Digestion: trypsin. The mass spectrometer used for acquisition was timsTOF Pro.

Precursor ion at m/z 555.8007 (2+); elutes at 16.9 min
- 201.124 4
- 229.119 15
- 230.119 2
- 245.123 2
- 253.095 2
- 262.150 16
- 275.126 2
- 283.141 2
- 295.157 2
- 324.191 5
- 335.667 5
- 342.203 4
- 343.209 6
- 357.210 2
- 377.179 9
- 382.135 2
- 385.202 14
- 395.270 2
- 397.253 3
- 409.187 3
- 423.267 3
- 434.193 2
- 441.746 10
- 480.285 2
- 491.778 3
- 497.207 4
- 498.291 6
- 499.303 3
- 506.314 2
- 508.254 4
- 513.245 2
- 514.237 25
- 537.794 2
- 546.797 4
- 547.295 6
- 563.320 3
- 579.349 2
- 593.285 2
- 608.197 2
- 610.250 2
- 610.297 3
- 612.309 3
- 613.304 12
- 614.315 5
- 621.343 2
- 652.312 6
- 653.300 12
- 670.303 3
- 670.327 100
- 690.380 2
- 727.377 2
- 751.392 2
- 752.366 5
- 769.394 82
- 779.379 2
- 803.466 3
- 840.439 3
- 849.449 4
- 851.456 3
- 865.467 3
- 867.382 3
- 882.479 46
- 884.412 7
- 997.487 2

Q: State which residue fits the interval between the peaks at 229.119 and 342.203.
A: The step is 113.084; leucine or isoleucine (L/I) has residue mass 113.084 and matches it.

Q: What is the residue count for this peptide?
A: It contains 10 residues.

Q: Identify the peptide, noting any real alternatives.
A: EVIVGVHDSR, probability 99%

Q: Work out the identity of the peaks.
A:
mz,ion
201.124,a2
229.119,b2
245.123,y2-NH3
253.095,int. HD
262.150,y2
324.191,b3-H2O
335.667,y6++
342.203,b3
377.179,y3
385.202,y7++
423.267,b4-H2O
441.746,y8++
480.285,b5-H2O
497.207,y4-NH3
498.291,b5
514.237,y4
546.797,prec-H2O++
579.349,b6-H2O
613.304,y5
652.312,y6-H2O
653.300,y6-NH3
670.327,y6
751.392,y7-H2O
752.366,y7-NH3
769.394,y7
849.449,b8
882.479,y8

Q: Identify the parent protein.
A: Cytidyltransferase-like domain-containing protein (EDS130_LOCUS35821, A0A815JQR4, Adineta ricciae), residues 441 to 450; number of other genes with the same peptide: 12.